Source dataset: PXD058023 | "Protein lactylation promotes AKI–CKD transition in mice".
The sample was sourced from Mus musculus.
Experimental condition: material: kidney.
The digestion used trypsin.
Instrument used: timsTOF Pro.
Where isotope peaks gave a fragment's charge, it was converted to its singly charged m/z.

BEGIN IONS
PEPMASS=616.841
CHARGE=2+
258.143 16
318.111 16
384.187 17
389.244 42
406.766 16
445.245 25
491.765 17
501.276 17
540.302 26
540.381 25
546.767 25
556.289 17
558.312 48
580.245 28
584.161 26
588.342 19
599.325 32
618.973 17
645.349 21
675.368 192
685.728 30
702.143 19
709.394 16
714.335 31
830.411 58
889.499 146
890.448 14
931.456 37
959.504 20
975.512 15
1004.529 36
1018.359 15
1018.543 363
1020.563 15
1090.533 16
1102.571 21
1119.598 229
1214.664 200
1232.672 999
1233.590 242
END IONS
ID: LTEK(+86.04)SEAIQK [90%]
Chemical formula: C53H93N13O20; Monoisotopic mass: 1231.6660 Da; Cleavages seen: 5 of 9
Peak assignments: 258.143: y2-NH3; 445.245: y7++; 540.302: b4-H2O; 558.312: b4; 588.342: y5; 645.349: b5; 675.368: y6; 889.499: y7; 1018.543: y8; 1102.571: y9-NH3; 1119.598: y9; 1232.672: precursor